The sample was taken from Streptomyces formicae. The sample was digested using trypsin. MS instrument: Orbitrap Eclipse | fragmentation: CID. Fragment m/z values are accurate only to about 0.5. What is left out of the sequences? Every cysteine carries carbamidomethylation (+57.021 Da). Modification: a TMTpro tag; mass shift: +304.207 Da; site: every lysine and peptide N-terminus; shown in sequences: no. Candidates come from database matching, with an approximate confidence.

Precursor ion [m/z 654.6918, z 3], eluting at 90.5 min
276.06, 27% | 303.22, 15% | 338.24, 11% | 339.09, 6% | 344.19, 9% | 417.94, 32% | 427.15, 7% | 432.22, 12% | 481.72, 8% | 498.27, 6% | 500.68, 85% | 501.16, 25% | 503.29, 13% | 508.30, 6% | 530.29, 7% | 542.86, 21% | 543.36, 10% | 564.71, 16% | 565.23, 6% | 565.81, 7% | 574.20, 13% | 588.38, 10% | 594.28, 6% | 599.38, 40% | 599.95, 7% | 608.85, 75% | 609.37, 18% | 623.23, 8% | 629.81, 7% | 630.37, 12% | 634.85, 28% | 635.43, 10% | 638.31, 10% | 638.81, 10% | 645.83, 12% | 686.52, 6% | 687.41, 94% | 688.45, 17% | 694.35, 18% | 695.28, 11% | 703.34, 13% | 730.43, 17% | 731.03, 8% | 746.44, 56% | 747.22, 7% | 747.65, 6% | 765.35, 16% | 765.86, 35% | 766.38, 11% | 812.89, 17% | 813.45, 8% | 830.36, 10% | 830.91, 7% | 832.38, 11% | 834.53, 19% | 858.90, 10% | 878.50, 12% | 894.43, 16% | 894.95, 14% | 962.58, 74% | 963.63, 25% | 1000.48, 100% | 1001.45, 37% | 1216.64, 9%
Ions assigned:
303.22 y3 +GAR
432.22 y4 +E
503.29 y5 +A
574.20 y6 +A
703.34 y7 +E
832.38 y8 +E
1000.48 y10 +PA
500.68 y10++
564.71 y11++ +Q
638.31 y12++ +F
588.38 b3 +ILG
687.41 b4 +V
834.53 b5 +F
417.94 b5++
962.58 b6 +Q
530.29 b7++ +P
630.37 b9++ +AE
730.43 b11++ +EA
765.86 b12++ +A
830.36 b13++ +E
858.90 b14++ +G
894.43 b15++ +A
688.45 b4 13C
963.63 b6 13C
1001.45 y10 13C
Possible peptides:
1. ILGVFQPAEEAAEGAR (confidence 0.99)
Elemental formula: C81[13C]7H141N21[15N]2O27 | Calculated monoisotopic mass: 1961.0543 Da | Precursor error: -0.4 ppm | Intensity explained: 55% | Cleavages seen: 13 of 15 | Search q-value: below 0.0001 | Protein: N-acetyl-L,L-diaminopimelate deacetylase (KY5_6080, A0A291QHR9) | Protein positions: 134-149 | Organism: Streptomyces formicae | Neutral mass: 1961.054 Da | Order taken from the database: I1-G3